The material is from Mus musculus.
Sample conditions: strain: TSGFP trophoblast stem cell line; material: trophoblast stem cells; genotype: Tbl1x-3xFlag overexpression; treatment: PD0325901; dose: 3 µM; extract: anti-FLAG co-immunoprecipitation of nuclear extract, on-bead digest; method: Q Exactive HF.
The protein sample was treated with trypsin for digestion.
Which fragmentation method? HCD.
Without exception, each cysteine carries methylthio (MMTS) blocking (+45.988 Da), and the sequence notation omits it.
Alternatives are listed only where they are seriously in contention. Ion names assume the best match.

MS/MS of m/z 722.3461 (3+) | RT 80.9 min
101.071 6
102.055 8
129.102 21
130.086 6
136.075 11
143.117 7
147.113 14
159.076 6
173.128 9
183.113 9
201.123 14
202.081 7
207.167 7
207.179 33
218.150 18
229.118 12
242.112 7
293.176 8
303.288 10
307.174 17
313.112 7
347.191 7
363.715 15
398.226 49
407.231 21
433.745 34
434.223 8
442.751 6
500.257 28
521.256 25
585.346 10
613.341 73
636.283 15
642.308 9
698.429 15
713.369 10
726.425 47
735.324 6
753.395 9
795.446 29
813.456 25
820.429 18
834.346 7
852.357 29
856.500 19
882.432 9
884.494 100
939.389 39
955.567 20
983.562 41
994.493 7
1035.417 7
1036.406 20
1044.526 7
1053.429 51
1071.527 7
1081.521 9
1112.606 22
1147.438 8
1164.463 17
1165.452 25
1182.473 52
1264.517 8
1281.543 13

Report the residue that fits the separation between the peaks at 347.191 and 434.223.
The gap comes to 87.032. The residue that fits is serine (S), residue mass 87.032.

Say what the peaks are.
147.11 y1 +K
218.15 y2 +A
347.19 y3 +E
434.22 y4 +S
521.26 y5 +S
636.28 y6 +D
852.36 y8 +ES
939.39 y9 +S
1053.43 y10 +N
1182.47 y11 +E
1281.54 y12 +V
500.26 b5
613.34 b6 +L
307.17 b6++
726.43 b7 +I
363.72 b7++
813.46 b8 +S
407.23 b8++
884.49 b9 +A
442.75 b9++
983.56 b10 +V
1112.61 b11 +E
129.10 y1-H2O
130.09 y1-NH3
201.12 y2-NH3
834.35 y8-H2O
1035.42 y10-H2O
1036.41 y10-NH3
1164.46 y11-H2O
1165.45 y11-NH3
1264.52 y12-NH3
795.45 b8-H2O
398.23 b8-H2O++
433.75 b9-H2O++
585.35 a6
698.43 a7
856.50 a9
955.57 a10
159.08 internal AS
202.08 internal NS
229.12 internal VE
101.07 imm(Q)
102.06 imm(E)

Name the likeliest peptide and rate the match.
RASQGLISAVENSESDSSEAK [0.99]

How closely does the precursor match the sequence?
Compared with the calculated m/z (722.3487), the error amounts to -3.7 ppm.

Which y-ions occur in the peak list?
y1, y2, y3, y4, y5, y6, y8, y9, y10, y11 and y12.